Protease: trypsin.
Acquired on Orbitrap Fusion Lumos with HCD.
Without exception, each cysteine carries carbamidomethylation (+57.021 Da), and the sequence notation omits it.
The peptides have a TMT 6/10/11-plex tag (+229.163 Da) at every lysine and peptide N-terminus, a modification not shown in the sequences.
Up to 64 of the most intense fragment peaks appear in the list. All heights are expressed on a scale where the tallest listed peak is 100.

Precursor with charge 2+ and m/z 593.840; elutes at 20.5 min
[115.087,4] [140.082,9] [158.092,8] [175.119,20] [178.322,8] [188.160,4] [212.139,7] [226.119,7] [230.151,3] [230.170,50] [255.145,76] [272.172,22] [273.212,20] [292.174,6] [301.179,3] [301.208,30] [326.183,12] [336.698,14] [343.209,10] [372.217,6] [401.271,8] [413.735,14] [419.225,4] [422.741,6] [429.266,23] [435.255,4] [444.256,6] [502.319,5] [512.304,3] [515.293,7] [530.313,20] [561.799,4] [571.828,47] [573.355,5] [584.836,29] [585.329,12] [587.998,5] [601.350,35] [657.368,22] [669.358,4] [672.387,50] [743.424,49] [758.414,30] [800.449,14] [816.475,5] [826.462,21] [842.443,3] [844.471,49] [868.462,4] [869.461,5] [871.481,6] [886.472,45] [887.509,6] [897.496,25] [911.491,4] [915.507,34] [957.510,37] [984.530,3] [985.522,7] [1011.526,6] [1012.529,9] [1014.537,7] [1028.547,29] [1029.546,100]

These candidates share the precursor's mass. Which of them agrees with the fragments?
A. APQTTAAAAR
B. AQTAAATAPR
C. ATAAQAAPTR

Answer: B, AQTAAATAPR. Matched b and y ion counts: 3 for A, 16 for B and 7 for C.

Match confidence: firm, 99%
Peak labels: 255.145 y2-NH3 | 672.387 b5 | 230.170 intact tag | 844.471 b7 | 743.424 b6 | 886.472 y9 | 601.350 b4 | 915.507 b8 | 301.208 b1 | 758.414 y8 | 584.836 parent-H2O++ | 897.496 b8-H2O | 429.266 b2 | 272.172 y2 | 657.368 y7 | 826.462 b7-H2O | 530.313 b3 | 273.212 a1 | 175.119 y1 | 585.329 parent-NH3++ | 326.183 y3-NH3 | 343.209 y3 | 158.092 y1-NH3 | 401.271 a2 | 515.293 y5 | 887.509 a8 | 444.256 y4 | 502.319 a3 | 816.475 a7 | 573.355 a4 | 868.462 y9-H2O | 512.304 b3-H2O